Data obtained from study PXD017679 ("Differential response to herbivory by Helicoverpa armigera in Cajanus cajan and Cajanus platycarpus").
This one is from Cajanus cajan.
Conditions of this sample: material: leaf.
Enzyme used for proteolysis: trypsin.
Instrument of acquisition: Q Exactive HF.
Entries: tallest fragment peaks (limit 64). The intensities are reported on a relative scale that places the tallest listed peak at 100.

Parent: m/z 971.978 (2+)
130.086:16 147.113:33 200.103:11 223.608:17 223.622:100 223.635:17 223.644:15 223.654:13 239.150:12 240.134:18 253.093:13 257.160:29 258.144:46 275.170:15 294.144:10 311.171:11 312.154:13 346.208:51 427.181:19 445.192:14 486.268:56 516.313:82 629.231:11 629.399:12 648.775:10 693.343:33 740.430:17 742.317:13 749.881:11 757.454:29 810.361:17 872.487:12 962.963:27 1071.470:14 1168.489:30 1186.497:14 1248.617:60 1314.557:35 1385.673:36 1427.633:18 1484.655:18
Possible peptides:
- ESIDLHDNFDQIGLAQK: 0.99
Formula: C84H131N23O30 | Monoisotopic mass: 1941.9432 Da | Cleavages seen: 12 of 16 | Observed mass: 1941.941 Da | Stretches of unproven order: E1-D4, N8-F9
Assigned peaks:
130.086 16 y1-NH3
147.113 33 y1
200.103 11 int AQ
223.608 17 unknown
223.622 100 unknown
223.635 17 unknown
223.644 15 unknown
223.654 13 unknown
239.150 12 unknown
240.134 18 unknown
253.093 13 int HD
257.160 29 y2-H2O
258.144 46 y2-NH3
275.170 15 y2
294.144 10 unknown
311.171 11 unknown
312.154 13 b3-H2O
346.208 51 y3
427.181 19 b4-H2O
445.192 14 b4
486.268 56 unknown
516.313 82 y5
629.231 11 unknown
629.399 12 y6
648.775 10 b11-H2O^2
693.343 33 y12^2
740.430 17 y7-NH3
742.317 13 unknown
749.881 11 y13^2
757.454 29 y7
810.361 17 b7
872.487 12 y8
962.963 27 precursor-H2O^2
1071.470 14 b9
1168.489 30 b10-H2O
1186.497 14 b10
1248.617 60 y11
1314.557 35 b11
1385.673 36 y12
1427.633 18 b12
1484.655 18 b13